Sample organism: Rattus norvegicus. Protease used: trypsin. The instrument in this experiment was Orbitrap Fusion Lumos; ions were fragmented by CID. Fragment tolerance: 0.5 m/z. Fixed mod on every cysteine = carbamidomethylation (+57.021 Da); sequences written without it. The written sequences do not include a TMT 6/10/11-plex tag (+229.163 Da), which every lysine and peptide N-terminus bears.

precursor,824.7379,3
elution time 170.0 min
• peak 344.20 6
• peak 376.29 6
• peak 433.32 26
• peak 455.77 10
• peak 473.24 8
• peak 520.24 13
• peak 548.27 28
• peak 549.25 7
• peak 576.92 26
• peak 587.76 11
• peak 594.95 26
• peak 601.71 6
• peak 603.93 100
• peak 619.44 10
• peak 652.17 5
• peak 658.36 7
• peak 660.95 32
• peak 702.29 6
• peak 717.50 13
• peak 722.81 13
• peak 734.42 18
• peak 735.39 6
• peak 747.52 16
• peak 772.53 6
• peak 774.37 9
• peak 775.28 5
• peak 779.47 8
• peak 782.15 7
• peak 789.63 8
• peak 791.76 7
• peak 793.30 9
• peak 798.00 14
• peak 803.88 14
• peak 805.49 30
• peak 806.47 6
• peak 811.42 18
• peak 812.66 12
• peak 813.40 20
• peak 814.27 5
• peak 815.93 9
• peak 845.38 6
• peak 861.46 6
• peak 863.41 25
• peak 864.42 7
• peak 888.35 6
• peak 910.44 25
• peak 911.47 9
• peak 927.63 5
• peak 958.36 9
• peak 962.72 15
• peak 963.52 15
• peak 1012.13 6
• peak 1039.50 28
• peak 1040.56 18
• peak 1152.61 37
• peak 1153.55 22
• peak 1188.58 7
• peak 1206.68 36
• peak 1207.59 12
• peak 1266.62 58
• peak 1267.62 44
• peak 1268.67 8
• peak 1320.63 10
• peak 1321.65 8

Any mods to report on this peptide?
Yes. The peptide carries the following: oxidation on M11.

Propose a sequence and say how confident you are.
YDATMVEINPM[Oxidation]VEDADGK (0.99)

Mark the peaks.
y9²⁺ at 603.93; b9 at 1266.62; b9 isotope at 1267.62; b8 at 1152.61; y9 at 1206.68; y10²⁺ at 660.95; b12²⁺ at 805.49; y3 at 548.27; b7 at 1039.50; b8²⁺ at 576.92; y2 at 433.32; y9-H2O²⁺ at 594.95; b6 at 910.44; y6 at 863.41; b8 isotope at 1153.55; b5 at 811.42; y5 at 734.42; y11²⁺ at 717.50; b7²⁺ at 520.24; y9 isotope at 1207.59; y10 at 1320.63; b6²⁺ at 455.77; y4 at 619.44; b6 isotope at 911.47; b5-H2O at 793.30; y10 isotope at 1321.65; y6 isotope at 864.42; y12²⁺ at 782.15; y3 isotope at 549.25; y9-H2O at 1188.58; y6-H2O at 845.38; y1 at 376.29; y5 isotope at 735.39; b14²⁺ at 927.63

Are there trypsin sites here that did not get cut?
None present.